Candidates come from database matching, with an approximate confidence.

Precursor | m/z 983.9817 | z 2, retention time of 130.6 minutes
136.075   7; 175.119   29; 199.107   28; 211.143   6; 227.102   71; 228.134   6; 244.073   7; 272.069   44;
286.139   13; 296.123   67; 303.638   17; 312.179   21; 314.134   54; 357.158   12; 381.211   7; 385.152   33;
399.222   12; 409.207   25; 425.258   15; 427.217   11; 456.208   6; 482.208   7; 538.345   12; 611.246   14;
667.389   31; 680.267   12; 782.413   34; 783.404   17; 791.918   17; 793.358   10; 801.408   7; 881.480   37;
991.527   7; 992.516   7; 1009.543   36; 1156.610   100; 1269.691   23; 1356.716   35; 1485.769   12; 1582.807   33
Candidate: C(+57.02)Q(-17.03)LPESIFQVDELLHR (likely, 75%); or something else (long shot, 25%)
Observed mass: 1965.949 Da
Explained peaks: 175.12 -> y1, 199.11 -> internal PE-CO, 211.14 -> internal LP, 227.10 -> internal PE, 228.13 -> internal QV, 244.07 -> a2, 272.07 -> b2, 296.12 -> internal PES-H2O, 312.18 -> y2, 314.13 -> internal PES, 357.16 -> a3, 385.15 -> b3, 425.26 -> y3, 427.22 -> internal LPES, 482.21 -> b4, 538.35 -> y4, 611.25 -> b5, 667.39 -> y5, 680.27 -> b6-H2O, 782.41 -> y6, 783.40 -> y13-NH3^2, 791.92 -> y13^2, 793.36 -> b7-H2O, 881.48 -> y7, 991.53 -> y8-H2O, 992.52 -> y8-NH3, 1009.54 -> y8, 1156.61 -> y9, 1269.69 -> y10, 1356.72 -> y11, 1485.77 -> y12, 1582.81 -> y13

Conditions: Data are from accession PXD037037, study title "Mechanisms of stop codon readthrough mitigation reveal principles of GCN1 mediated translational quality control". Species in the dataset: Caenorhabditis elegans and Homo sapiens. Protein cleavage by trypsin. The instrument in this experiment was Q Exactive HF; ions were fragmented by HCD.